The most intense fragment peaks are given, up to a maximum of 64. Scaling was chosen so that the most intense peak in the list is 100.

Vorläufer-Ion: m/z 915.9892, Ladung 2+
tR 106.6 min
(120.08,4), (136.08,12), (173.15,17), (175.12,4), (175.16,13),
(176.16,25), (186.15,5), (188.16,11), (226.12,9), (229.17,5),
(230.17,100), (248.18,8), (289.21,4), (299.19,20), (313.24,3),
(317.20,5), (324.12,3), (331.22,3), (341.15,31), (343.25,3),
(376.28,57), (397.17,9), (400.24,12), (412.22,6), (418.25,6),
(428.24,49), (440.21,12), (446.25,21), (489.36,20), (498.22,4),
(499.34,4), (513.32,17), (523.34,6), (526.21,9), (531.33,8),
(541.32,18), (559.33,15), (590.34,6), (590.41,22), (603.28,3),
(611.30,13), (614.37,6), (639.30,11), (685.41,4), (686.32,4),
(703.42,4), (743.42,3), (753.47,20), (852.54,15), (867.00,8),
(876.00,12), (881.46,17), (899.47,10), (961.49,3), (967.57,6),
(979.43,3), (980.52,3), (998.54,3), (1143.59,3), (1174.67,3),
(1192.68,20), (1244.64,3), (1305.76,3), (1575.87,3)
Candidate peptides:
1. [+229.1629]-S[+79.9663]ELPQDVYTIK[+229.1629], 0.99
PTMs: a TMT 6/10/11-plex tag on the N-terminus, phosphorylation on S1 and a TMT 6/10/11-plex tag on K11
Elemental formula: C74[13C]8H134N15[15N]2O27P
Theoretical neutral mass: 1829.9582 Da
Error: +3.1 ppm
Explained intensity: 63%
Backbone bonds with an ion: 9 of 10
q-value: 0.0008
Organism: Mus musculus
Observed mass: 1829.964 Da
Order not fixed by the main ion series: P4-Q5
Ions assigned: 230.17 (cleaved tag), 376.28 (y(1)), 428.24 (b(2)-98), 341.15 (int(PQD)), 590.41 (y(3)), 1192.68 (y(8)), 489.36 (y(2)), 753.47 (y(4)), 541.32 (b(3)-98), 881.46 (b(6)-98), 852.54 (y(5)), 611.30 (a(3)), 440.21 (int(PQDV)), 136.08 (Imm-Y), 639.30 (b(3)), 526.21 (b(2)), 226.12 (int(PQ)), 397.17 (b(1)), 867.00 (precursor-98^2), 967.57 (y(6)), 498.22 (a(2)), 603.28 (int(PQDVY)), 980.52 (b(7)-98), 1244.64 (b(9)-98), 1305.76 (y(9)), 979.43 (b(6)), 1143.59 (b(8)-98), 1174.67 (y(8)-18)

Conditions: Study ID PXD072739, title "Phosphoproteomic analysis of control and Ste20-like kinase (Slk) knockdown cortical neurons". In terms of species, the sample is from Mus musculus. Sample details: material: cultured cortical neurons; time: 14-15 days in vitro; medium: Basal Medium Eagle with B-27, FBS, glucose, L-glutamine; extract: phosphopeptide enrichment; mixed conditions: control vector (channels 126-128C) and Slk knockdown shRNA (channels 129N-131). Digestion enzyme: trypsin. How were the spectra acquired? On Q Exactive, using HCD.